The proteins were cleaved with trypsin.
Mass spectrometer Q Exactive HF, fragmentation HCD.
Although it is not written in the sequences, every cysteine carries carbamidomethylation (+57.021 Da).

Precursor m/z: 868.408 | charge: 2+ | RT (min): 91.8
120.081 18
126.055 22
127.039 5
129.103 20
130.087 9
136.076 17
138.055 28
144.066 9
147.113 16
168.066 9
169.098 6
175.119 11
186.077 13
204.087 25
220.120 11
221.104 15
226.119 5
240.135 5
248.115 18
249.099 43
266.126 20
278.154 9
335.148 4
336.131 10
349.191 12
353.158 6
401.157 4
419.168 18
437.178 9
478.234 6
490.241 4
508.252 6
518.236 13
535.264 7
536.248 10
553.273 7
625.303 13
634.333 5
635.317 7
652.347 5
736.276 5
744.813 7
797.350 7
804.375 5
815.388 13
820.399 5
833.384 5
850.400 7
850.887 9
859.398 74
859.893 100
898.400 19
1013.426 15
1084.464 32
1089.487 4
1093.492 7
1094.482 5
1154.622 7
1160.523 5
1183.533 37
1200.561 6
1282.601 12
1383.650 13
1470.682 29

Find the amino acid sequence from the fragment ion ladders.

The neutral mass of the precursor (m/z 868.408, 2+) is 1734.801 Da.

Start at 19.018 (water plus a proton) and follow the y series from the C-terminus:
y1 147.113: +128.095 = K
y2 278.154: +131.041 = M
y3 349.191: +71.037 = A
y4 478.234: +129.043 = E
y5 625.303: +147.069 = F
y7 797.350: +172.047 = tentatively D + G, order unknown
y8 898.400: +101.050 = T
y9 1013.426: +115.026 = D
y10 1084.464: +71.038 = A
y11 1183.533: +99.069 = V
y12 1282.601: +99.068 = V
y13 1383.650: +101.049 = T
y14 1470.682: +87.032 = S
From the final y ion to the whole peptide (MH+): 265.13 = tentatively H + Q, order unknown

Starting from a proton (1.007), the b series reads from the N-terminus:
b2 266.126: +265.119 = tentatively H + Q, order unknown
b3 353.158: +87.032 = S
b5 553.273: +200.115 = tentatively L/I + S, or T + V, order unknown
b6 652.347: +99.074 = V

From these steps alone: (265.119 Da)STVVADT(172.047 Da)FEAMK.

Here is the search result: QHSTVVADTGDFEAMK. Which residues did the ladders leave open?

The gap of 265.119 is QH, calculated 265.117.
The gap of 172.047 is GD, calculated 172.048.
The whole peptide comes to 1734.788 Da, against 1734.801 measured.

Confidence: near certain
Fragment annotation: 147.113 y1, 278.154 y2, 349.191 y3, 478.234 y4, 625.303 y5, 797.350 y7, 898.400 y8, 1013.426 y9, 1084.464 y10, 1183.533 y11, 1282.601 y12, 1383.650 y13, 1470.682 y14, 804.375 y15 2+, 266.126 b2, 353.158 b3, 553.273 b5, 652.347 b6, 129.103 y1-H2O, 130.087 y1-NH3, 248.115 b2-H2O, 249.099 b2-NH3, 335.148 b3-H2O, 336.131 b3-NH3, 437.178 b4-NH3, 535.264 b5-H2O, 536.248 b5-NH3, 634.333 b6-H2O, 635.317 b6-NH3, 820.399 b8-H2O, 1093.492 b11-H2O, 1094.482 b11-NH3, 859.398 p-H2O 2+, 859.893 p-NH3 2+, 120.081 F immonium